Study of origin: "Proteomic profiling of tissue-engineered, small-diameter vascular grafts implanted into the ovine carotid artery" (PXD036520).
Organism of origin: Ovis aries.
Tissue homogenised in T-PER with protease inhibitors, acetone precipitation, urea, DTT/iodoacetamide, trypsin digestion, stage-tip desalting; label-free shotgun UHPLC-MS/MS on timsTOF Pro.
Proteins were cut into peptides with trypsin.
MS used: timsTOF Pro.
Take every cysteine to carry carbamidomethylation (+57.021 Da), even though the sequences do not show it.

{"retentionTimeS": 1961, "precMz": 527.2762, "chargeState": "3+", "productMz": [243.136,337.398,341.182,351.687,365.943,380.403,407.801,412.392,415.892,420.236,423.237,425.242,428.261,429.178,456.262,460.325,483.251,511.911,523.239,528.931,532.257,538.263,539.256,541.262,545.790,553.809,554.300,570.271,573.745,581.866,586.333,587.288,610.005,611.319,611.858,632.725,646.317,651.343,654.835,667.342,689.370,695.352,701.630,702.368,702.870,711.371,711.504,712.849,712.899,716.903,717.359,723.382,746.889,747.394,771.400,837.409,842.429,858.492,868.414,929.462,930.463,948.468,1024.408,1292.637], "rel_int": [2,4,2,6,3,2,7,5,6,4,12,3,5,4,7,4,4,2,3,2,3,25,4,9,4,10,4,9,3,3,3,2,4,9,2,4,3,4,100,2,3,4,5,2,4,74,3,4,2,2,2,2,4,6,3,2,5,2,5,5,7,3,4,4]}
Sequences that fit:
#1 SALSDRLDAIDFTR (99%)
PTMs: none; Monoisotopic mass: 1578.8002 Da; Cleavages seen: 9 of 13; Observed mass: 1578.807 Da; Order taken from the database: R6-L7, D8-A9, F12-R14
Peak assignments: y11²⁺ 654.835; y12²⁺ 711.371; y4 538.263; y3 423.237; y9²⁺ 553.809; y10²⁺ 611.319; y13²⁺ isotope 747.394; b9 929.462; y12-NH3²⁺ 702.870; y13²⁺ 746.889; y5 651.343; y11-NH3²⁺ 646.317; y7 837.409; y12-H2O²⁺ 702.368; b4-H2O 341.182